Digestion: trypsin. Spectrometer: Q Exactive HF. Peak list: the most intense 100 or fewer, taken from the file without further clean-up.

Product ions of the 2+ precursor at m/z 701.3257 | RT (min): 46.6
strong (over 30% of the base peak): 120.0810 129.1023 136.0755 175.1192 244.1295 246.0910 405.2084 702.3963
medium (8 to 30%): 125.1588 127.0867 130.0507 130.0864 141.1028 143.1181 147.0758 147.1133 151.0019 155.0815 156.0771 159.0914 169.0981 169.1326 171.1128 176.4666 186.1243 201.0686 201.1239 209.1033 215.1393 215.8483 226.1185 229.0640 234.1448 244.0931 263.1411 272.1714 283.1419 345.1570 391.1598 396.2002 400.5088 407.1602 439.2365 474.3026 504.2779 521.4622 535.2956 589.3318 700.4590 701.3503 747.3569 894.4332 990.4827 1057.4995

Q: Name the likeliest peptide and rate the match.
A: {"MNVYFNEVGNSK": "near certain, 99%"}

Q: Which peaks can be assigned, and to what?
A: 147.11 y1 | 234.14 y2 | 405.21 y4 | 504.28 y5 | 747.36 y7 | 894.43 y8 | 1057.50 y9 | 246.09 b2 | 345.16 b3 | 129.10 y1-H2O | 130.09 y1-NH3 | 229.06 b2-NH3 | 391.16 int. FNE | 120.08 F immonium | 136.08 Y immonium